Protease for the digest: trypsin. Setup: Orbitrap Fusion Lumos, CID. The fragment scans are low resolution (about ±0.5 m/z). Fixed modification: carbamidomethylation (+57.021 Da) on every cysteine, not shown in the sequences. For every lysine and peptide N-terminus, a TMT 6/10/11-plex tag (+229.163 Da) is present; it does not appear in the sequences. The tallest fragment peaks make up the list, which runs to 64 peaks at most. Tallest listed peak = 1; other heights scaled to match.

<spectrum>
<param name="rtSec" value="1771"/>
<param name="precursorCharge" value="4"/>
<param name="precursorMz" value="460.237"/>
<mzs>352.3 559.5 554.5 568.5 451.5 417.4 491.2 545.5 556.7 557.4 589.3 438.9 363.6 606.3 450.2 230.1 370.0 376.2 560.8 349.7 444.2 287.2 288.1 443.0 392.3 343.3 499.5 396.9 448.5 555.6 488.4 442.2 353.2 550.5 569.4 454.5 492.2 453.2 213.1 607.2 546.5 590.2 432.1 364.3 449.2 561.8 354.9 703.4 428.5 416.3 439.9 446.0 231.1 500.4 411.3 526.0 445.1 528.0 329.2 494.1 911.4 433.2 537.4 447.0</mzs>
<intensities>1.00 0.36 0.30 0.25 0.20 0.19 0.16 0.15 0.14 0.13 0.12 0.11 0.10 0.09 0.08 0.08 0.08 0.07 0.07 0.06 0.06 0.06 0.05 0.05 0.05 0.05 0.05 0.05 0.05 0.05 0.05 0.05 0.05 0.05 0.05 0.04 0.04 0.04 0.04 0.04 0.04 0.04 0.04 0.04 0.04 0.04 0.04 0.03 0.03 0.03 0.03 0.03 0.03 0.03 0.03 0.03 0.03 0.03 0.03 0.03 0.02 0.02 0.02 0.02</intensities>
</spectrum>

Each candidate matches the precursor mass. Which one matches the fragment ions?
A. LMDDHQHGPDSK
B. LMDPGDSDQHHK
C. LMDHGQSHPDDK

It is C, LMDHGQSHPDDK.

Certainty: 0.99
Peak annotations: y1 376.2, y2 491.2, y3 606.3, y4 703.4, y4²⁺ 352.3, y8²⁺ 556.7, y9³⁺ 417.4, b1 343.3, b3 589.3, b4²⁺ 363.6, b6 911.4, b8²⁺ 568.5, b8-H2O²⁺ 559.5, y2 M+1 492.2, b3 M+1 590.2, y3 M+1 607.2